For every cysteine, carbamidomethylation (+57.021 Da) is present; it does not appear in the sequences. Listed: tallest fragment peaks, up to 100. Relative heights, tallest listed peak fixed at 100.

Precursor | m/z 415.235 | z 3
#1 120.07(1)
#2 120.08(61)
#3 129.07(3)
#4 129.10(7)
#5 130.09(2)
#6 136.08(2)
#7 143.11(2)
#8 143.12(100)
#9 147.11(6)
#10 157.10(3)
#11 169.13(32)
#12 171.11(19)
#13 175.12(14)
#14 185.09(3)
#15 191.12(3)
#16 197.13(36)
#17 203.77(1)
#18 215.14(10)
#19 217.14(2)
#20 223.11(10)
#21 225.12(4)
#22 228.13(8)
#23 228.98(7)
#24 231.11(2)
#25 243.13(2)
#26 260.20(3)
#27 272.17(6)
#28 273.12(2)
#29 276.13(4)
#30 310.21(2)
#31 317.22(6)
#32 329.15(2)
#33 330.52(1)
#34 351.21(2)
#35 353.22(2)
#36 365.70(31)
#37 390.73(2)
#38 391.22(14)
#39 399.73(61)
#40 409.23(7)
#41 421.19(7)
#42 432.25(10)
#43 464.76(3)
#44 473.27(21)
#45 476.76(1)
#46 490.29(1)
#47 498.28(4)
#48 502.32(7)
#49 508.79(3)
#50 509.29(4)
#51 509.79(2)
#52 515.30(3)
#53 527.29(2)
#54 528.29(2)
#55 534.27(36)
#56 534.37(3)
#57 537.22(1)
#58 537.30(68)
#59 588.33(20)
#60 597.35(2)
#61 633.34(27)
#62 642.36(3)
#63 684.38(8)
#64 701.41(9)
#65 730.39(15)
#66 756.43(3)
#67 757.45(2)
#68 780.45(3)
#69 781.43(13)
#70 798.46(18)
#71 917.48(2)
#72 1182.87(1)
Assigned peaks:
F immonium: 120.08
internal GA: 129.07
a2: 143.12
internal PS-CO: 157.10
b2: 171.11
y1: 175.12
internal PS: 185.09
b3: 228.13
y2: 272.17
internal GAF: 276.13
y6++: 351.21
y7-H2O++: 390.73
y7-NH3++: 391.22
y7++: 399.73
precursor-H2O+++: 409.23
y8-NH3++: 464.76
y8++: 473.27
y4-NH3: 498.28
y9++: 508.79
y4: 515.30
internal PSVSR: 527.29
y10-H2O++: 528.29
y10++: 537.30
y5-NH3: 597.35
y6-NH3: 684.38
y6: 701.41
y7-H2O: 780.45
y7-NH3: 781.43
y7: 798.46
Top candidate: GLGAFPSVSRPR [0.99]
Modified residues: none
Formula: C55H90N18O15
Calculated monoisotopic mass: 1242.6833 Da
Bond coverage: 8 of 11
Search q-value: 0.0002
Measured neutral mass: 1242.683 Da
Stretches of unproven order: G1-L2, S7-V8, S9-R10
Probably co-isolated: VPVLMDR (2+, m/z 415.23): b2 197.13, y3 421.19, y4 534.27, y5 633.34, y6 730.39

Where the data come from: The sample: organism: Metallosphaera javensis; material: whole cells; treatment: none (host monoculture). The protease used was trypsin. These are HCD spectra acquired on Orbitrap Exploris 480.